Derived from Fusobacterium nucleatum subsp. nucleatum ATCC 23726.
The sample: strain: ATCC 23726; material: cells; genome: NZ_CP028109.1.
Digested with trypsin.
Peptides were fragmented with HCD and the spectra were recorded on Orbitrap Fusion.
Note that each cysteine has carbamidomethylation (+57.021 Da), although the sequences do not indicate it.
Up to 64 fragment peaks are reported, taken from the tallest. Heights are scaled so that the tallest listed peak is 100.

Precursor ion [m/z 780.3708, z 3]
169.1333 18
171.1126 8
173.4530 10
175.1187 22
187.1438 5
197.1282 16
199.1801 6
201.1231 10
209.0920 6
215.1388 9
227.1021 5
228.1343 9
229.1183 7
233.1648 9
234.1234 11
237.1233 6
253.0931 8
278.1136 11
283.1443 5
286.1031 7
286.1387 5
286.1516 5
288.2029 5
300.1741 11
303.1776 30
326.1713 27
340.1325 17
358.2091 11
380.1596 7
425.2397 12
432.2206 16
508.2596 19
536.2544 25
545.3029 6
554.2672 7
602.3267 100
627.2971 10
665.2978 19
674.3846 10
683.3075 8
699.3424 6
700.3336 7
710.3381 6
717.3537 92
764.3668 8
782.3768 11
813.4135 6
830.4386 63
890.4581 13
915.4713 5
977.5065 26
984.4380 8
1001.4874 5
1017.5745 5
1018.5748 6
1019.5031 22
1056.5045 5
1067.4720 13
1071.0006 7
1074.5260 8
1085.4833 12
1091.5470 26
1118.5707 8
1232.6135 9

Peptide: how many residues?
20 residues long.

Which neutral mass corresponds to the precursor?
2338.091 Da, which is the difference m/z − 1.00728 multiplied by 3.

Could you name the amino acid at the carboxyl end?
Residue: arginine (R).

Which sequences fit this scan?
EPMPVEVSDTYNFLDGLEQR [almost certain, 99%]

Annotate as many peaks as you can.
y5 at 602.3267, y6 at 717.3537, y7 at 830.4386, y2 at 303.1776, internal PVE at 326.1713, y8 at 977.5065, y9 at 1091.5470, b5-H2O at 536.2544, y1 at 175.1187, b6-H2O at 665.2978, internal PV-CO at 169.1333, b3-H2O at 340.1325, y3 at 432.2206, internal PV at 197.1282, b10-H2O at 1067.4720, internal PVEV at 425.2397, b10 at 1085.4833, internal YN at 278.1136, b7 at 782.3768, internal VE-CO at 201.1231, internal PVEVSD at 627.2971, internal GL at 171.1126, b9 at 984.4380, y9-NH3 at 1074.5260, b7-H2O at 764.3668, b6 at 683.3075, internal VE at 229.1183, y6-NH3 at 700.3336, b5 at 554.2672, y6-H2O at 699.3424, y4 at 545.3029, y7-NH3 at 813.4135, b2-H2O at 209.0920, y2-NH3 at 286.1516, b2 at 227.1021, internal LDG at 286.1387

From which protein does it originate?
Fusobacterium outer membrane protein family (HMPREF0397_1154, D5RD69), residues 1583 to 1602.